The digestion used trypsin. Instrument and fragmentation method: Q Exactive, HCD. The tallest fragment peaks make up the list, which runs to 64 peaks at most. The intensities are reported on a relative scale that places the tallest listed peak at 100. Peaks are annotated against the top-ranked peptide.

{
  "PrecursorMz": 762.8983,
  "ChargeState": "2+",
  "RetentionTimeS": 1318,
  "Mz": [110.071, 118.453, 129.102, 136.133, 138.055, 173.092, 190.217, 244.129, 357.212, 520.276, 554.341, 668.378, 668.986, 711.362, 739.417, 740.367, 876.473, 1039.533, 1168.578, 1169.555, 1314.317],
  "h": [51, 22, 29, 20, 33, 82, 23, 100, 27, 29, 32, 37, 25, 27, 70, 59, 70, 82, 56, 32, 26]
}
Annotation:
554.34 → y5
668.38 → y6 +N
739.42 → y7 +A
876.47 → y8 +H
1039.53 → y9 +Y
520.28 → y9^2
1168.58 → y10 +E
173.09 → b2 +TA
244.13 → b3 +A
357.21 → b4 +L
129.10 → y1-18
110.07 → immonium H
Peptide candidates: {"TAALEYHANPRPGK": "almost certain"}
Mods: none
Molecular formula: C67H105N21O20
Precursor error: -1.6 ppm
Matched intensity: 71%
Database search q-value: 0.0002
Measured neutral mass: 1523.782 Da
Order not shown by the fragments: T1-A2, P10-K14